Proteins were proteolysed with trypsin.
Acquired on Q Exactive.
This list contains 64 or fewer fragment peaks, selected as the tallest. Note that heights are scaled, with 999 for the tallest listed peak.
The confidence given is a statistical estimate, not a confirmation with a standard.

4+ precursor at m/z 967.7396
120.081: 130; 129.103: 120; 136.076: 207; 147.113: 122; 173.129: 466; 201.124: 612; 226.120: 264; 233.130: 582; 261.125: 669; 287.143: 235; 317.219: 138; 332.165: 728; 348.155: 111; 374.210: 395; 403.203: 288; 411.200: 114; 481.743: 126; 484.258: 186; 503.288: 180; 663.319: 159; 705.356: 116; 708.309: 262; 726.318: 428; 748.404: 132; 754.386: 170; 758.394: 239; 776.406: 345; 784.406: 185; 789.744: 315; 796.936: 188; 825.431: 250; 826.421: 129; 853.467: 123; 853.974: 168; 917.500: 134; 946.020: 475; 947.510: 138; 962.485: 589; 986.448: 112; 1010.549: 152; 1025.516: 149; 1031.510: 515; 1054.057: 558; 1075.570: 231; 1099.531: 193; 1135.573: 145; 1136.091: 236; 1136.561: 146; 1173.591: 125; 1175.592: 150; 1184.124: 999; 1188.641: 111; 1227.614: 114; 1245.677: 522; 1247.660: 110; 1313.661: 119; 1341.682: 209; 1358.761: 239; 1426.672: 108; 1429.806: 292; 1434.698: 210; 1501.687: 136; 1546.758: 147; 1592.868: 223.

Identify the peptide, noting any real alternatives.
SLMAPYLPQGGAGGGGSPYSEGGALYALGLIHANHGEGIK
Chance of being right: 99%
Other candidates: -

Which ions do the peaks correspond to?
147.113 -> y1, 317.219 -> y3, 503.288 -> y5, 754.386 -> y7, 825.431 -> y8, 962.485 -> y9, 481.743 -> y9++, 1075.570 -> y10, 1188.641 -> y11, 1245.677 -> y12, 1358.761 -> y13, 1429.806 -> y14, 1592.868 -> y15, 796.936 -> y15++, 853.467 -> y16++, 917.500 -> y18++, 946.020 -> y19++, 1010.549 -> y20++, 1054.057 -> y21++, 1135.573 -> y22++, 1184.124 -> y23++, 789.744 -> y23+++, 1227.614 -> y24++, 1341.682 -> y28++, 1546.758 -> y33++, 1031.510 -> y33+++, 201.124 -> b2, 332.165 -> b3, 403.203 -> b4, 663.319 -> b6, 776.406 -> b7, 1501.687 -> b17, 129.103 -> y1-H2O, 1175.592 -> y23-NH3++, 758.394 -> b7-H2O, 173.129 -> a2, 748.404 -> a7, 226.120 -> PQ internal, 233.130 -> PY-CO internal, 261.125 -> PY internal, 348.155 -> SPY internal, 374.210 -> PYL internal, 411.200 -> PQGGA internal, 136.076 -> imm(Y), 853.974 -> y16++ isotope

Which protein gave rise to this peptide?
26S proteasome non-ATPase regulatory subunit 1 homolog A (RPN2A, O48844), residues 430 to 469; it is shared, with other genes numbering 5.

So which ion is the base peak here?
It is y23++ at m/z 1184.124: the last 23 residues (PYSEGGALYALGLIHANHGEGIK), charge 2+.

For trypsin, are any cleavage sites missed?
It has none.

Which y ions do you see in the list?
y1, y3, y5, y7, y8, y9, y10, y11, y12, y13, y14, y15, y16, y18, y19, y20, y21, y22, y23, y24, y28 and y33.